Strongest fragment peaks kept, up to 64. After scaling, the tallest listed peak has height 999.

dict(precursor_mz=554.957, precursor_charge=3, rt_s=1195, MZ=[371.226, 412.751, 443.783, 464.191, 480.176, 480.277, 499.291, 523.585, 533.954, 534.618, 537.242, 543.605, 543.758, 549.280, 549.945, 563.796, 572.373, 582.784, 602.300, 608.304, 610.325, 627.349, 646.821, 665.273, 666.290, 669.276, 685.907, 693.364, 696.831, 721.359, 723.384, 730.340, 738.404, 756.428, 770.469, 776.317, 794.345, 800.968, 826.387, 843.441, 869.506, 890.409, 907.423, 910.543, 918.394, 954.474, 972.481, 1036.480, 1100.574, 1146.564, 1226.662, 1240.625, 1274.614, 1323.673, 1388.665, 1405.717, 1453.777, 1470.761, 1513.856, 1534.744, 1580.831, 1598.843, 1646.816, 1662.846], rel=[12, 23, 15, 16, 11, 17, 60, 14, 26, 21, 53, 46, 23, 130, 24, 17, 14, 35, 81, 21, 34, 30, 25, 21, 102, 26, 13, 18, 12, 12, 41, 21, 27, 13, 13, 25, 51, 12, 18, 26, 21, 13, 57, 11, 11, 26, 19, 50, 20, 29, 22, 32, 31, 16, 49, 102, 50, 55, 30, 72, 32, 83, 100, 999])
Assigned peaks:
* 537.242 = y4
* 666.290 = y5 +E
* 794.345 = y6 +Q
* 907.423 = y7 +L
* 1036.480 = y8 +E
* 582.784 = y9^2+ +K
* 646.821 = y10^2+ +Q
* 1405.717 = y11 +L
* 1534.744 = y12 +E
* 371.226 = b3 +KEL
* 499.291 = b4 +Q
* 756.428 = b6 +KE
* 869.506 = b7 +L
* 890.409 = y7-NH3
* 1100.574 = y9-CH4SO
* 1146.564 = y9-H2O
* 1274.614 = y10-H2O
* 1388.665 = y11-NH3
* 1470.761 = y12-CH4SO
* 738.404 = b6-H2O
* 549.280 = p-NH3^3+
* 1662.846 = p
Proposed peptide: KELQKELQEQM(+15.99)SR
Posterior probability: 0.99
Modified residues: oxidation on M11
Backbone bonds with an ion: 9 of 12
Organism: Homo sapiens
Observed mass: 1661.849 Da
Order not fixed by the main ion series: Q10-R13

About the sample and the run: Source species: Homo sapiens. Sample details: material: esophageal biopsy. Protein digestion was performed with trypsin. Spectra were acquired on timsTOF Pro 2.